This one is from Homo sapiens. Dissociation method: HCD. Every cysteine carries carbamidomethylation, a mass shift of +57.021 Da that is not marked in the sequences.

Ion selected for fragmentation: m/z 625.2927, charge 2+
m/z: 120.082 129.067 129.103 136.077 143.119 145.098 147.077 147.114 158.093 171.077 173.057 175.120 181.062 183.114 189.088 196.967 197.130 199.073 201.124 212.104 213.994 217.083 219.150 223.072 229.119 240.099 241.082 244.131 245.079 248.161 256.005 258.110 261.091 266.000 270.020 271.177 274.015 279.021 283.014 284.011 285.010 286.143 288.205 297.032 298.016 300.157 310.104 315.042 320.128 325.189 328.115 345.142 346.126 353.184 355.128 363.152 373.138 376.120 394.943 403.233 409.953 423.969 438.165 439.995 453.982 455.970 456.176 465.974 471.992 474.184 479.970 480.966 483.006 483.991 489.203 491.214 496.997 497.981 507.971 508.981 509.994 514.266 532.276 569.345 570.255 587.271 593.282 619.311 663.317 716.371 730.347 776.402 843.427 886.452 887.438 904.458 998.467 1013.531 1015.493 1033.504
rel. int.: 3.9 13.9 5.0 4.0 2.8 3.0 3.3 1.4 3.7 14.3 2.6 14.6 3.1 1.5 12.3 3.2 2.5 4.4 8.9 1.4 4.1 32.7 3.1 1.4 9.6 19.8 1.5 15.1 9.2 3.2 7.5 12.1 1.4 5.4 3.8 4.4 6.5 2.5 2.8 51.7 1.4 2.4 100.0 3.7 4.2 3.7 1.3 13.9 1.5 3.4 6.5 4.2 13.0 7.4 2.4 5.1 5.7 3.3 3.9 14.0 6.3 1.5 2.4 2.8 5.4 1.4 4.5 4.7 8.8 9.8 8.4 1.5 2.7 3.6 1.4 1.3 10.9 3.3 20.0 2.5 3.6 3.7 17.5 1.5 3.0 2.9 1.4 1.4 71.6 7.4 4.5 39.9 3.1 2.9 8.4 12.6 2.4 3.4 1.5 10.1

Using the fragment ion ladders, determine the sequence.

A neutral mass of 1248.571 Da follows from the precursor at m/z 625.2927 with charge 2+.

y ions in order from the C-terminus, measured from water plus a proton (19.018):
y1 175.120: +156.102 = R
y2 288.205: +113.085 = L/I
y3 403.233: +115.028 = D
y4 532.276: +129.043 = E
y5 663.317: +131.041 = M
y6 776.402: +113.085 = L/I
y7 904.458: +128.056 = Q
y8 1033.504: +129.046 = E
Final y -> MH+: 216.07 = possibly D + T, or E + S (order not shown)

Starting from a proton (1.007), the b series reads from the N-terminus:
b2 217.083: +216.076 = possibly D + T, or E + S (order not shown)
b3 346.126: +129.043 = E
b4 474.184: +128.058 = Q
b5 587.271: +113.087 = L/I

What the steps support is [gap 216.076]EQLMEDLR; they leave the rest open. Leu and Ile weigh the same, so both are written L.

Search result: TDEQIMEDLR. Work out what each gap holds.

216.076: TD, 216.075 by calculation
Its calculated mass is 1248.566 Da, and the precursor gives 1248.571.

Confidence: 0.99
Fragment ions: 175.120 y1 +R; 288.205 y2 +L; 403.233 y3 +D; 532.276 y4 +E; 663.317 y5 +M; 776.402 y6 +I; 904.458 y7 +Q; 1033.504 y8 +E; 217.083 b2 +TD; 346.126 b3 +E; 474.184 b4 +Q; 587.271 b5 +I; 158.093 y1-NH3; 271.177 y2-NH3; 514.266 y4-H2O; 886.452 y7-H2O; 887.438 y7-NH3; 1015.493 y8-H2O; 199.073 b2-H2O; 328.115 b3-H2O; 456.176 b4-H2O; 189.088 a2; 201.124 internal DL-CO; 229.119 internal DL; 240.099 internal EQ-H2O; 245.079 internal DE; 258.110 internal EQ; 261.091 internal ME; 355.128 internal DEQ-H2O; 373.138 internal DEQ; 376.120 internal MED; 489.203 internal IMED